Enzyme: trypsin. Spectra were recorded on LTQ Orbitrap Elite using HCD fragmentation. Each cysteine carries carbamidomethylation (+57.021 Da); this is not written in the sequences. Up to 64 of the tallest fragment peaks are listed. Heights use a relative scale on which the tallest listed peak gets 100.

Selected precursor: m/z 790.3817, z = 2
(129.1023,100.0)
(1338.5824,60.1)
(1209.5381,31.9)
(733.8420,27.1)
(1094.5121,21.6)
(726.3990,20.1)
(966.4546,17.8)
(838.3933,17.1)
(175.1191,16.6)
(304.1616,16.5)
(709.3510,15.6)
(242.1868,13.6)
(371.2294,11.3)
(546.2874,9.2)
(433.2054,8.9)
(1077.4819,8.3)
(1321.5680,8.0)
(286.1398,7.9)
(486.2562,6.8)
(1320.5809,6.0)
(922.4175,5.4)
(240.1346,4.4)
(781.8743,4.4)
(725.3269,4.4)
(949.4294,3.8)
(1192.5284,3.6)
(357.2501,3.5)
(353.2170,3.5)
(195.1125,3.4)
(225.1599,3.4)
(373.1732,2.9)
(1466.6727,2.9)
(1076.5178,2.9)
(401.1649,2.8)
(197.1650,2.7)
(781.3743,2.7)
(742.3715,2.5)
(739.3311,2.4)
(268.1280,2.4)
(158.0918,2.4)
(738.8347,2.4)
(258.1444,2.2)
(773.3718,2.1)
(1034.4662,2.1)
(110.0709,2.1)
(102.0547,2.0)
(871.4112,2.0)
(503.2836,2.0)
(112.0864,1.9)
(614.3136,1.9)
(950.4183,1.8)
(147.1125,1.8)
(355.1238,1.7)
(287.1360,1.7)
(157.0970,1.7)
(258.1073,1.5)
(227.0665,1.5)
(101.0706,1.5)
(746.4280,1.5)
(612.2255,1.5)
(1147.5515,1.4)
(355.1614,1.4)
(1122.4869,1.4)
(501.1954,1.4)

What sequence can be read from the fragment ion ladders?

The precursor is at m/z 790.3817, its charge is 2+, and its neutral mass is 1578.749 Da.

Starting from water plus a proton (19.018), the y series reads from the C-terminus:
y1 175.1191: +156.1013 = R
y2 304.1616: +129.0425 = E
y3 433.2054: +129.0438 = E
y4 546.2874: +113.0820 = L/I
y5 709.3510: +163.0636 = Y
y6 838.3933: +129.0423 = E
y7 966.4546: +128.0613 = Q
y8 1094.5121: +128.0575 = Q
y9 1209.5381: +115.0260 = D
y10 1338.5824: +129.0443 = E
y11 1466.6727: +128.0903 = K
Last y -> MH+ (whole peptide): 113.08 = L/I

b ions read from the N-terminal end; the starting point is a proton (1.007):
b2 242.1868: +241.1795 = a mass that would fit K + L/I
b3 371.2294: +129.0426 = E
b4 486.2562: +115.0268 = D
b5 614.3136: +128.0574 = Q
b6 742.3715: +128.0579 = Q
b7 871.4112: +129.0397 = E

LKEDQQEYLEER matches; calculated mass 1578.753 Da. The ladders do not distinguish L from I.

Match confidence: almost certain
Peak identities: 175.1191 = y1 | 304.1616 = y2 | 433.2054 = y3 | 546.2874 = y4 | 709.3510 = y5 | 838.3933 = y6 | 966.4546 = y7 | 1094.5121 = y8 | 1209.5381 = y9 | 1338.5824 = y10 | 1466.6727 = y11 | 733.8420 = y11++ | 242.1868 = b2 | 371.2294 = b3 | 486.2562 = b4 | 614.3136 = b5 | 742.3715 = b6 | 871.4112 = b7 | 158.0918 = y1-NH3 | 287.1360 = y2-NH3 | 949.4294 = y7-NH3 | 1077.4819 = y8-NH3 | 1320.5809 = y10-H2O | 725.3269 = y11-NH3++ | 225.1599 = b2-NH3 | 353.2170 = b3-H2O | 781.3743 = precursor-H2O++ | 781.8743 = precursor-NH3++ | 240.1346 = internal KE-H2O | 258.1073 = internal QE | 258.1444 = internal KE | 355.1614 = internal KED-H2O | 373.1732 = internal KED | 501.1954 = internal EDQQ | 101.0706 = Imm-Q | 102.0547 = Imm-E | 112.0864 = Imm-R-NH3